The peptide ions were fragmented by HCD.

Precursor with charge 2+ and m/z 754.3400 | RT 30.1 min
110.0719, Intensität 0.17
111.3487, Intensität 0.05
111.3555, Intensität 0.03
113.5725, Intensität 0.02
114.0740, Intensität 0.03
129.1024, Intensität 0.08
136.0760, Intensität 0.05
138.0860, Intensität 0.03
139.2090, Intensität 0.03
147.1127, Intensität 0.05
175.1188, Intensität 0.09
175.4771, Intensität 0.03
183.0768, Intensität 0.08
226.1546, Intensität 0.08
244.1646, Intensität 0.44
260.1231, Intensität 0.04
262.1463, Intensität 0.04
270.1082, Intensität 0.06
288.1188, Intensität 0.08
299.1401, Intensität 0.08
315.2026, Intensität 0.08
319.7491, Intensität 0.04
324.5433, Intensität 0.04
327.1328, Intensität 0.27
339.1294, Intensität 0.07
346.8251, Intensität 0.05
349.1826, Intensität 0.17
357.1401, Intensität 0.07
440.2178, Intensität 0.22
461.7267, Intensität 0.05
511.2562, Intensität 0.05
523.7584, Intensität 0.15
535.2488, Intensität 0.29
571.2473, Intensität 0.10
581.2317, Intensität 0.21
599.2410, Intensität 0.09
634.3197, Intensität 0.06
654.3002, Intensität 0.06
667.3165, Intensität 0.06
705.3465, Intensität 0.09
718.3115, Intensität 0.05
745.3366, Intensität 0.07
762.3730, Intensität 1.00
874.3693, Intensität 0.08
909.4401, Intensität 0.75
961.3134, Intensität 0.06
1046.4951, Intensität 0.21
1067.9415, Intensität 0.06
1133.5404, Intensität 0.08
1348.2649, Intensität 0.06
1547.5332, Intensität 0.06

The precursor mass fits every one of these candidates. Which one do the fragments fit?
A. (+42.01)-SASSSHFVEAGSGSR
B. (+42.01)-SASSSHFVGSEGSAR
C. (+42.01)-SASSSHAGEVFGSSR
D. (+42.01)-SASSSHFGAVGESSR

D fits best.

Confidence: high
Fragment matches:
ion	m/z
y8	762.3730
y9	909.4401
y5	535.2488
y10	1046.4951
b6-H2O	581.2317
y3	349.1826
immonium H	110.0719
y10++	523.7584
b12-H2O++	571.2473
y1	175.1188
y7	705.3465
b6	599.2410
b3	288.1188
y11	1133.5404
b9	874.3693
b2-H2O	183.0768
b4-H2O	357.1401
p-H2O++	745.3366
y13++	654.3002
b3-H2O	270.1082
y6	634.3197
a3	260.1231
y2	262.1463